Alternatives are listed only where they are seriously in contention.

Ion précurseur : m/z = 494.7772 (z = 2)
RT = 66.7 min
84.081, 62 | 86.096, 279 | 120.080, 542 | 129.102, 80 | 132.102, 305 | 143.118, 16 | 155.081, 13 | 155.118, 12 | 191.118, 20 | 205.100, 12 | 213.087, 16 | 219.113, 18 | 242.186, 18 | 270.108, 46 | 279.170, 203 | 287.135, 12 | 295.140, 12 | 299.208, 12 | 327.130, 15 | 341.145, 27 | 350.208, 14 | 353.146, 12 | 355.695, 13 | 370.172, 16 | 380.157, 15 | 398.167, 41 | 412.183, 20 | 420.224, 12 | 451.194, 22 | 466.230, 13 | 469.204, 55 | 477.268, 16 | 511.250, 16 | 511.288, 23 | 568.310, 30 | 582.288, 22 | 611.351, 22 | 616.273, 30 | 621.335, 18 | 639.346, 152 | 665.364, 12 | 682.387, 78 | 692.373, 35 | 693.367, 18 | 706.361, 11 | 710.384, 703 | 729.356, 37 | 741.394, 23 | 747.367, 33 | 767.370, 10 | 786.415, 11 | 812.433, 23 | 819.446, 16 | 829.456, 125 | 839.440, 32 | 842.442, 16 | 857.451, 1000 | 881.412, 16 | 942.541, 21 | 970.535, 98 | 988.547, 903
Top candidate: KLGPDGAAFL (0.99)
Modified residues: none | Error: +0.9 ppm | Explained intensity: 88% | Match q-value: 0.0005 | Species: Homo sapiens | Precursor neutral mass: 987.540 Da
Ions assigned: 84.081 immonium K-NH3, 86.096 immonium L/I, 120.080 immonium F, 132.102 y1, 155.081 internal GP, 191.118 internal AF-CO, 213.087 internal PD, 219.113 internal AF, 242.186 b2, 270.108 internal GPD, 279.170 y2, 299.208 b3, 327.130 internal GPDG, 341.145 internal PDGA, 350.208 y3, 355.695 b8²⁺, 412.183 internal PDGAA, 420.224 b9-H2O²⁺, 511.288 b5, 568.310 b6, 611.351 a7, 621.335 b7-H2O, 639.346 b7, 682.387 a8, 692.373 b8-H2O, 710.384 b8, 729.356 y8-H2O, 747.367 y8, 829.456 a9, 839.440 b9-H2O, 842.442 y9-H2O, 857.451 b9, 988.547 prec

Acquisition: Sample origin: Homo sapiens. The sample: run type: fraction series; strain: SK-N-MC expressing HLA-A*02:01; material: cells; health: Ewing sarcoma; treatment: untreated; extract: HLA class I peptides (bb7.2 immunoprecipitation); fraction: 3. Digestion protocol: none (no protease). The instrument in this experiment was Orbitrap Fusion.